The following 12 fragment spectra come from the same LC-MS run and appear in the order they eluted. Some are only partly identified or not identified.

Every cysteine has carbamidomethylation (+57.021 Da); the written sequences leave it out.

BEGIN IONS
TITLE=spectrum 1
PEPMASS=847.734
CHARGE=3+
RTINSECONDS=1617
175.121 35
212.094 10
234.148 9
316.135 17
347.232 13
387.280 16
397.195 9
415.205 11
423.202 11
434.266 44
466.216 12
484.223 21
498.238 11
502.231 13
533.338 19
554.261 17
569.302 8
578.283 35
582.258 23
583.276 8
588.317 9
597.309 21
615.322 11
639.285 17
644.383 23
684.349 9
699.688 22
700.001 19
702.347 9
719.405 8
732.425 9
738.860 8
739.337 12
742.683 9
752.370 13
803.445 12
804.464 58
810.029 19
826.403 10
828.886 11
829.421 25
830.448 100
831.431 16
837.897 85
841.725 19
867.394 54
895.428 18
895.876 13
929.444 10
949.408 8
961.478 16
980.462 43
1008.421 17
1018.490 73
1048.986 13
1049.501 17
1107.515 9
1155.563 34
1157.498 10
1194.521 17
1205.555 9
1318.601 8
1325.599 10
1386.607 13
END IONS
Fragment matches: 175.121: y1 | 644.383: y5 | 961.478: y8 | 1018.490: y9 | 1155.563: y10 | 578.283: y10 2+ | 1318.601: y11 | 738.860: y13 2+ | 837.897: y15 2+ | 895.428: y16 2+ | 980.462: y18 2+ | 1048.986: y19 2+ | 742.683: y20 3+ | 582.258: b5 | 639.285: b6 | 752.370: b7 | 867.394: b8 | 1386.607: b13 | 949.408: b18 2+ | 829.421: y7-NH3 | 415.205: y7-NH3 2+ | 828.886: y15-H2O 2+ | 1205.555: b12-H2O | 554.261: a5 | 841.725: prec-H2O 3+ | 423.202: int. HGID
Proposed peptides:
1. ISDEHGIDPTGTYHGDSDLQLDR, 90%
Neutral mass: 2540.180 Da | Peptide ends: one end was not made by the enzyme

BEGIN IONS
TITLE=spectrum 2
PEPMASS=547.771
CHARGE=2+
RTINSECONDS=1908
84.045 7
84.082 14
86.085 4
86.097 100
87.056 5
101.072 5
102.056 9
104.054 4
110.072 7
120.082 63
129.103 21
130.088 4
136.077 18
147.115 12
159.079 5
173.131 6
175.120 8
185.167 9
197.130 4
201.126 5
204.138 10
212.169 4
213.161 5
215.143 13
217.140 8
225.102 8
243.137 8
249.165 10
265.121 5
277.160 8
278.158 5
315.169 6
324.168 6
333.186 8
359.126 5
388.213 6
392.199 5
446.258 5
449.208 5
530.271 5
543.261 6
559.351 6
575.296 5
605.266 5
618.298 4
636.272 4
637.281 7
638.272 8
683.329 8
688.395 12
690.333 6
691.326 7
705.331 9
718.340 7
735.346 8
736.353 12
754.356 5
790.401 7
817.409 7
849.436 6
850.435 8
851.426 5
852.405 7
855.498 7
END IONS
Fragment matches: 147.115: y1 | 618.298: y5 | 705.331: y6 | 852.405: y7 | 243.137: b2 | 129.103: y1-H2O | 130.088: y1-NH3 | 102.056: a1 | 215.143: a2 | 449.208: int. FSDV | 84.045: E-H2O immonium | 84.082: K-NH3 immonium | 86.097: L/I immonium | 120.082: F immonium
Proposed peptides:
1. ELFSDVCPK, 75%
Neutral mass: 1093.527 Da

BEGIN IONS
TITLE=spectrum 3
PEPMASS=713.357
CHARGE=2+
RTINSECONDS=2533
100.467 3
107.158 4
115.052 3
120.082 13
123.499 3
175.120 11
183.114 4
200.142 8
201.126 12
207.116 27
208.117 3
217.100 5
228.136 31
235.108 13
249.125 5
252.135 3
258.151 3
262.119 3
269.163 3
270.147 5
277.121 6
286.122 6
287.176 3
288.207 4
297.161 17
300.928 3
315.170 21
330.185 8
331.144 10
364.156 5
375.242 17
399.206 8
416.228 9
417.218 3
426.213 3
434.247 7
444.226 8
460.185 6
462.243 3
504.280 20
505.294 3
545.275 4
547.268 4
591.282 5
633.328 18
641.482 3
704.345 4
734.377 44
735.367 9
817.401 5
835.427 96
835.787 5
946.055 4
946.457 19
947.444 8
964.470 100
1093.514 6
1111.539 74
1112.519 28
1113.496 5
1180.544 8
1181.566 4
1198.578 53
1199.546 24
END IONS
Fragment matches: 175.120: y1 | 288.207: y2 | 375.242: y3 | 504.280: y4 | 633.328: y5 | 734.377: y6 | 835.427: y7 | 964.470: y8 | 1111.539: y9 | 1198.578: y10 | 115.052: b2 | 228.136: b3 | 315.170: b4 | 462.243: b5 | 591.282: b6 | 817.401: y7-H2O | 946.457: y8-H2O | 947.444: y8-NH3 | 1093.514: y9-H2O | 547.268: y9-H2O 2+ | 1180.544: y10-H2O | 1181.566: y10-NH3 | 297.161: b4-H2O | 444.226: b5-H2O | 200.142: a3 | 287.176: a4 | 434.247: a5 | 704.345: prec-H2O 2+ | 183.114: int. LS-H2O | 201.126: int. LS | 207.116: int. SF-CO | 217.100: int. SF-H2O | 235.108: int. SF | 249.125: int. FE-CO | 277.121: int. FE | 364.156: int. SFE | 120.082: F immonium
Proposed peptides:
1. GGLSFETTEESLR, 99%
Neutral mass: 1424.699 Da | Peptide ends: one end was not made by the enzyme

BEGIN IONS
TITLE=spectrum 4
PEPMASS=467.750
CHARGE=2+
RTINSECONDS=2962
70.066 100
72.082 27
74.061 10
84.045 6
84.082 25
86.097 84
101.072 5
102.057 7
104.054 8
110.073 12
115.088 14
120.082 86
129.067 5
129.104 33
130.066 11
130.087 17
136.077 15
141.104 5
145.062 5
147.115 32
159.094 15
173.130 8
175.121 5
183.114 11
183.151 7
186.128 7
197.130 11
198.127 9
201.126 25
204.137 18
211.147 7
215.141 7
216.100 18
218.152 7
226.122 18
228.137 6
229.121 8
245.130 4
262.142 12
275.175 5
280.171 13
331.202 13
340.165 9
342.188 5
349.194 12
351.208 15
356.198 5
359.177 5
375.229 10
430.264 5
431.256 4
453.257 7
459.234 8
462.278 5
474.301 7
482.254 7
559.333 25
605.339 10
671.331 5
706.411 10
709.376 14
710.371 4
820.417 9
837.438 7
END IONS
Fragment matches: 147.115: y1 | 204.137: y2 | 351.208: y3 | 482.254: y4 | 709.376: y6 | 837.438: y7 | 226.122: b2 | 340.165: b3 | 453.257: b4 | 129.104: y1-H2O | 130.087: y1-NH3 | 186.128: y2-H2O | 820.417: y7-NH3 | 198.127: a2 | 459.234: prec-NH3 2+ | 228.137: int. NL | 356.198: int. QNL | 359.177: int. NLM | 70.066: P immonium | 84.045: Q-NH3 immonium | 84.082: K-NH3 immonium | 86.097: L/I immonium | 101.072: Q immonium | 104.054: M immonium | 120.082: F immonium
Proposed peptides:
1. PQNLMFGK, 99%
Neutral mass: 933.485 Da | Peptide ends: one end was not made by the enzyme

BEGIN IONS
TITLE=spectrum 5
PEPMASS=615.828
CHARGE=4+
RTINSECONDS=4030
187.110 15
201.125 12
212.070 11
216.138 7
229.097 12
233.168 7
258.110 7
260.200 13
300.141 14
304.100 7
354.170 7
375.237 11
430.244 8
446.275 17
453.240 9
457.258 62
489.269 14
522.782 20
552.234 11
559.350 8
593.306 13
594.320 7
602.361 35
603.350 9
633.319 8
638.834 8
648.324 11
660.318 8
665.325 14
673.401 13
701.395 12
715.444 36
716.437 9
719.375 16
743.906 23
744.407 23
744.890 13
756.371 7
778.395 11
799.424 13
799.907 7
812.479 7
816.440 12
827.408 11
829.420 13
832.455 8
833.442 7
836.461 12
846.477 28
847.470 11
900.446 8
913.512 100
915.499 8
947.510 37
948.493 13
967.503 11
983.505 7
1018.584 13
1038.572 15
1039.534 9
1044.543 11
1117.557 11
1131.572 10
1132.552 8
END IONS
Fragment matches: 260.200: y2 | 602.361: y5 | 816.440: y7 | 913.512: y8 | 457.258: y8 2+ | 1044.543: y9 | 522.782: y9 2+ | 1131.572: y10 | 229.097: b2 | 799.424: y7-NH3
Proposed peptides:
1. MPEM[Oxidation]HFKAPKISMPDVDLNLK as its M+3 isotope, 50%
2. M[Oxidation]PEMHFKAPKISMPDVDLNLK as its M+3 isotope, 20%
The fragments leave the site open.
Neutral mass: 2459.283 Da (M+3 peak)

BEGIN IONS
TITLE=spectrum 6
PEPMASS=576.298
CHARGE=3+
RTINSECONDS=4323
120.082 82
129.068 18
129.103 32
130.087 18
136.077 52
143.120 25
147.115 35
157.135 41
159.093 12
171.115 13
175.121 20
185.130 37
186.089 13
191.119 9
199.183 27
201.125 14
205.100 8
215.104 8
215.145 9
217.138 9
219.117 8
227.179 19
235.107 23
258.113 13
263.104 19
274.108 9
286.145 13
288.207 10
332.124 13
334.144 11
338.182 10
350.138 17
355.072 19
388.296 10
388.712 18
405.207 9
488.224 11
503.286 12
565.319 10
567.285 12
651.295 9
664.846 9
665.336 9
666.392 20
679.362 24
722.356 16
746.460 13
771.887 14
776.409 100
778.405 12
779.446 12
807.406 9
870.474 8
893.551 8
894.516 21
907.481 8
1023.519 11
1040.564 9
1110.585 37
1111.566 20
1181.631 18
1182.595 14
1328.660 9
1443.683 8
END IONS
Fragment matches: 175.121: y1 | 338.182: y2 | 565.319: y4 | 679.362: y5 | 776.409: y6 | 388.712: y6 2+ | 350.138: b3 | 332.124: b3-H2O | 488.224: b5-H2O | 120.082: F immonium | 136.077: Y immonium
Proposed peptides:
1. EGYVGFANLPNQVYR, 90%
Neutral mass: 1725.872 Da | Peptide ends: one end was not made by the enzyme

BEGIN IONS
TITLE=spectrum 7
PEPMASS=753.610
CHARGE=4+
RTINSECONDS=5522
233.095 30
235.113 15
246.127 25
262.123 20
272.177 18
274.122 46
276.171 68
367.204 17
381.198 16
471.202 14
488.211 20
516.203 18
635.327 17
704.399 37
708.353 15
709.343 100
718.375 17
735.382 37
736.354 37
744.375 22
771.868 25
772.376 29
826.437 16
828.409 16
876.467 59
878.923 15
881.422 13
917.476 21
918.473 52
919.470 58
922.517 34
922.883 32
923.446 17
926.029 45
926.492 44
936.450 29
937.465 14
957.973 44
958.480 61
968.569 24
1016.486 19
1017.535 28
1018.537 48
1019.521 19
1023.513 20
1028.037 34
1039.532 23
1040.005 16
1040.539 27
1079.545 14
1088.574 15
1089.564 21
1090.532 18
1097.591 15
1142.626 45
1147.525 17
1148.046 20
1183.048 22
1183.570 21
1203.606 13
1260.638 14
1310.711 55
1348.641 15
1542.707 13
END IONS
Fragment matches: 635.327: y6 | 772.376: y7 | 1348.641: y12 | 1542.707: y14 | 771.868: y14 2+ | 828.409: y15 2+ | 878.923: y16 2+ | 957.973: y18 2+ | 1147.525: y21 2+ | 1183.048: y22 2+ | 233.095: a2 | 958.480: y18 2+ isotope
Proposed peptides:
1. EMSWIADTYASTIGHYDINAHACVTGK, 90%
Neutral mass: 3010.411 Da

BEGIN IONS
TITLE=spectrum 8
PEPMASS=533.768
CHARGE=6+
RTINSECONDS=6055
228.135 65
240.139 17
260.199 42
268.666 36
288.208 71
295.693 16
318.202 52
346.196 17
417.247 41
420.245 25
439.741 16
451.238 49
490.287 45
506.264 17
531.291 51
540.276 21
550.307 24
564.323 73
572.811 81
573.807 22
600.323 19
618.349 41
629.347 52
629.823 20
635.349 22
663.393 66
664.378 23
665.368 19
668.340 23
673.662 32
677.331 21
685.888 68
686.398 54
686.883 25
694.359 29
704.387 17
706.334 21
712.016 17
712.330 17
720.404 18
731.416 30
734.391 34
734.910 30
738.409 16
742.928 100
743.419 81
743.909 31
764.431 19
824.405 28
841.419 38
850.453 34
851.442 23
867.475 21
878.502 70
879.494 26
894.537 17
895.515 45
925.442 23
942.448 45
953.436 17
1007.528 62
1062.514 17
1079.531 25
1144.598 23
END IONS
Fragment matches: 288.208: y2 | 417.247: y3 | 531.291: y4 | 694.359: y5 | 841.419: y6 | 1079.531: y8 | 540.276: y8 2+ | 673.662: y15 3+ | 712.016: y16 3+ | 550.307: b5 | 663.393: b6 | 764.431: b7 | 439.741: b8 2+ | 677.331: y5-NH3 | 824.405: y6-NH3 | 925.442: y7-NH3 | 1062.514: y8-NH3
Proposed peptides:
1. IEHGIITNWDDMEKIWHHTFYNELR, 90%
Neutral mass: 3196.564 Da | Peptide ends: one end was not made by the enzyme

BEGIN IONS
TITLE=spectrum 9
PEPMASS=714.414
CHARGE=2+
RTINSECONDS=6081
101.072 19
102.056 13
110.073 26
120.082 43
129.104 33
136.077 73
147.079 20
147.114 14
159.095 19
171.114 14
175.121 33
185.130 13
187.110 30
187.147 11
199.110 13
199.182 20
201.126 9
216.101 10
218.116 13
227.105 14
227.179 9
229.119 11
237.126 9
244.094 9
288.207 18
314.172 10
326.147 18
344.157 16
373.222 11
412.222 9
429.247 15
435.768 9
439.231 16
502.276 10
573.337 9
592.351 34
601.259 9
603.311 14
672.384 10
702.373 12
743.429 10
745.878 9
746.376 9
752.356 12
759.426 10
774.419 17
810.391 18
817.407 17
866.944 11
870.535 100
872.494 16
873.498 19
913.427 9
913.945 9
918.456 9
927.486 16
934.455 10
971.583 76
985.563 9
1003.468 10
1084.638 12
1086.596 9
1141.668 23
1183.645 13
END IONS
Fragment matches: 175.121: y1 | 288.207: y2 | 870.535: y7 | 435.768: y7 2+ | 971.583: y8 | 1084.638: y9 | 1141.668: y10 | 344.157: b5 | 326.147: b5-H2O | 439.231: b6-H2O | 101.072: a2 | 216.101: int. GGT
Proposed peptides:
1. AGGTGITPMLQLIR, 85%
Neutral mass: 1426.813 Da | Peptide ends: one end was not made by the enzyme

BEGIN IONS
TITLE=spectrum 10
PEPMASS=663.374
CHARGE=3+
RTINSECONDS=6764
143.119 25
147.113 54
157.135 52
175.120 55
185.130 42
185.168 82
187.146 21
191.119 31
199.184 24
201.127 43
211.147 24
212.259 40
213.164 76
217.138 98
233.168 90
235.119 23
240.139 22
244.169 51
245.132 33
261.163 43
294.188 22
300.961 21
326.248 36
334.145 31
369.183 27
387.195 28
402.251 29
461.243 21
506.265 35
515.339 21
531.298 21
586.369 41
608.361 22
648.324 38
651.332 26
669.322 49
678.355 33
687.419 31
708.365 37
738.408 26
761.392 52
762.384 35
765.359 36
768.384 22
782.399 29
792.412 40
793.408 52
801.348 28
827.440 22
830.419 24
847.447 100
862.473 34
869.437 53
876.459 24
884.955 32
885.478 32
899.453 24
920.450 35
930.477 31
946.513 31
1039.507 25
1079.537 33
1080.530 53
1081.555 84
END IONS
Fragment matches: 175.120: y1 | 402.251: y3 | 515.339: y4 | 586.369: y5 | 687.419: y6 | 847.447: y7 | 946.513: y8 | 213.164: b2 | 326.248: b3 | 830.419: y7-NH3 | 185.168: a2
Proposed peptides:
1. LVLLSGGVDSTVCTALLNR, 90%
Neutral mass: 1987.100 Da | Peptide ends: one end was not made by the enzyme

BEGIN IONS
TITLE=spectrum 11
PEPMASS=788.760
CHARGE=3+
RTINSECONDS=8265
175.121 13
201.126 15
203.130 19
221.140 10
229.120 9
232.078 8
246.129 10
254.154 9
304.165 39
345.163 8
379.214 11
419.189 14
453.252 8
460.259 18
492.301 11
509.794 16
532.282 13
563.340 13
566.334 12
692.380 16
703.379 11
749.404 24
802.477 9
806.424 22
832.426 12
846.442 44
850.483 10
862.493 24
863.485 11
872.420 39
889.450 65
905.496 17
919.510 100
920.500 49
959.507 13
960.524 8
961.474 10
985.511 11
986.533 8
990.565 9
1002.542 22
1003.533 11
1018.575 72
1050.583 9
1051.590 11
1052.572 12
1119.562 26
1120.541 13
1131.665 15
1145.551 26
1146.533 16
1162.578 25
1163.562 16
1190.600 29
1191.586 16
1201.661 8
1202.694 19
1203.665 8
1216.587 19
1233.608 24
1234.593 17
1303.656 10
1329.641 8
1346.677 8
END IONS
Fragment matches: 175.121: y1 | 304.165: y2 | 419.189: y3 | 532.282: y4 | 703.379: y5 | 832.426: y6 | 889.450: y7 | 1002.542: y8 | 1162.578: y9 | 1233.608: y10 | 1346.677: y11 | 379.214: b4 | 492.301: b5 | 563.340: b6 | 692.380: b7 | 749.404: b8 | 862.493: b9 | 919.510: b10 | 460.259: b10 2+ | 1018.575: b11 | 509.794: b11 2+ | 1131.665: b12 | 566.334: b12 2+ | 1202.694: b13 | 872.420: y7-NH3 | 985.511: y8-NH3 | 1145.551: y9-NH3 | 1216.587: y10-NH3 | 1329.641: y11-NH3 | 201.126: int. LD-CO | 229.120: int. LD | 232.078: int. AC | 345.163: int. IAC
Proposed peptides:
1. VAHALAEGLGVIACIGEK[Carbamyl]LDER, 90%
Neutral mass: 2363.258 Da

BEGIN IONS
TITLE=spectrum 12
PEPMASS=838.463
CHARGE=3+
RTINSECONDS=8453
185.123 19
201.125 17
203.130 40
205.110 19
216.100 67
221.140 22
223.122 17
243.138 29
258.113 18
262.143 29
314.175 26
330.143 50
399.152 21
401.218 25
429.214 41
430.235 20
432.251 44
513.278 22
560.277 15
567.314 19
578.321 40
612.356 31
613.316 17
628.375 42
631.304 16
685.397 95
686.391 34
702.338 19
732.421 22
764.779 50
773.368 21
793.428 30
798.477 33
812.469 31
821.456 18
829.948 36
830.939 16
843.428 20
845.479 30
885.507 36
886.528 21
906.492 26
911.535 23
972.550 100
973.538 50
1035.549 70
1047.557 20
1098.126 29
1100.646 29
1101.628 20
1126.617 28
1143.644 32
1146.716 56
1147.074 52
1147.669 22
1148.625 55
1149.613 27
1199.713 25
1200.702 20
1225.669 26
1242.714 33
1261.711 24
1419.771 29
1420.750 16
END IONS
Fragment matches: 262.143: y2 | 432.251: y4 | 628.375: y6 | 685.397: y7 | 798.477: y8 | 885.507: y9 | 972.550: y10 | 1143.644: y11 | 1242.714: y12 | 216.100: b2 | 330.143: b3 | 429.214: b4 | 631.304: b6 | 702.338: b7 | 773.368: b8 | 1126.617: b23 2+ | 1225.669: y12-NH3 | 906.492: b18-NH3 2+ | 401.218: a4
Proposed peptides:
1. SQNVMAAASIANIVK[Carbamyl]SSLGPVGLDK, 90%
Neutral mass: 2512.367 Da

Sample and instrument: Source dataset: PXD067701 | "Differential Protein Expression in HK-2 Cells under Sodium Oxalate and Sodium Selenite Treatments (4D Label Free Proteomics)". Sample: Homo sapiens. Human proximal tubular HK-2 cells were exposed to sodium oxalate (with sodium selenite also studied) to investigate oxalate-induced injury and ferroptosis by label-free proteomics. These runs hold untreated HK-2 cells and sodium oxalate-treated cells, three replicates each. Experimental condition: strain: HK-2; material: cells. Peptides were generated by digestion with trypsin. Instrument: Q Exactive (fragmentation by HCD).